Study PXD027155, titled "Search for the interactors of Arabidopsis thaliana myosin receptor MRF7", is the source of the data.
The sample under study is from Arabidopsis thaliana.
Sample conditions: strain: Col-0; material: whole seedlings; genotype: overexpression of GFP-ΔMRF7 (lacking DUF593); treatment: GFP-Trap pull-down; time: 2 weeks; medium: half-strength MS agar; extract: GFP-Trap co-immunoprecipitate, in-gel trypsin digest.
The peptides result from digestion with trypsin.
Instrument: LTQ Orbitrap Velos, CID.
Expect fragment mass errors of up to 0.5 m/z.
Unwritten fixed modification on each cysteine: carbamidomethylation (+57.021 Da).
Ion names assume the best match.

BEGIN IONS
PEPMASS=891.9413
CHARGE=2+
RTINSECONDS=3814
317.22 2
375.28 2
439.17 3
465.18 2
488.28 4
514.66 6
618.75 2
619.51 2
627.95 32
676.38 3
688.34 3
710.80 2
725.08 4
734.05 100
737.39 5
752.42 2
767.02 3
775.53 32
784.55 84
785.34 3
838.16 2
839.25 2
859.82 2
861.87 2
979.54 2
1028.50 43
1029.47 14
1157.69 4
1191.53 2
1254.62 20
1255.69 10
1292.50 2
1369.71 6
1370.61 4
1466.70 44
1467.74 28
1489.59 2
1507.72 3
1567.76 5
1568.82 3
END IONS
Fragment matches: 375.28 y3; 488.28 y4; 688.34 y6; 1028.50 y9; 514.66 y9²⁺; 1157.69 y10; 1254.62 y11; 627.95 y11²⁺; 1369.71 y12; 1466.70 y13; 734.05 y13²⁺; 1567.76 y14; 784.55 y14²⁺; 317.22 b3; 1507.72 b14; 676.38 y12-H2O²⁺; 775.53 y14-H2O²⁺; 737.39 b7-H2O; 1489.59 b14-H2O; 1029.47 y9+i; 1255.69 y11+i; 1370.61 y12+i; 1467.74 y13+i; 1568.82 y14+i
Peptide candidates:
- SQTPS(+27.99)PEPNETVLVEK: strong
PTMs: formylation on S5
Monoisotopic mass: 1781.8683 Da
Intensity explained: 92%
Cleavages seen: 10 of 15
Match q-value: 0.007
Neutral mass: 1781.868 Da